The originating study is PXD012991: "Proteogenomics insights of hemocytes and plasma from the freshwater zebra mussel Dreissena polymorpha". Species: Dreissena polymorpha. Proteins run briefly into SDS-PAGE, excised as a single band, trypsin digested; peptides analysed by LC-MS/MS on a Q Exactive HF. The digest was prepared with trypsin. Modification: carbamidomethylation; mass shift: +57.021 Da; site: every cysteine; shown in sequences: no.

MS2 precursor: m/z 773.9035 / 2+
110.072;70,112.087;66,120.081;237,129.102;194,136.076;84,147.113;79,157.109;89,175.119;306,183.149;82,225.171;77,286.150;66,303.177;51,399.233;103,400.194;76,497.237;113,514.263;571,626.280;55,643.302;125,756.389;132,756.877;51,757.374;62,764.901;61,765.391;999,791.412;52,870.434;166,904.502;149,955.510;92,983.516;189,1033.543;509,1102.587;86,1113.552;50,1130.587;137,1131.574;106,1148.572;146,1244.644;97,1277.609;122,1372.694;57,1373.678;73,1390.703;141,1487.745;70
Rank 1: RLEDEINLFNQR
Posterior probability: 99%
Mods: none
Error: +1.6 ppm
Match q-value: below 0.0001
Source protein: Septin (DPMN_159526, A0A9D4IMX2)
Protein positions: 406-417
Measured neutral mass: 1545.792 Da
Order taken from the database: none
Identified fragments: 112.087 [R-NH3 immonium], 120.081 [F immonium], 157.109 [y1-H2O], 175.119 [y1], 286.150 [y2-NH3], 303.177 [y2], 399.233 [b3], 400.194 [y3-NH3], 497.237 [b4-NH3], 514.263 [b4], 626.280 [b5-NH3], 643.302 [b5], 756.389 [b6], 764.901 [p-H2O++], 765.391 [p-NH3++], 791.412 [y6], 870.434 [b7], 904.502 [y7], 983.516 [b8], 1033.543 [y8], 1102.587 [a9], 1113.552 [b9-NH3], 1130.587 [b9], 1148.572 [y9], 1277.609 [y10], 1372.694 [b11], 1373.678 [y11-NH3], 1390.703 [y11]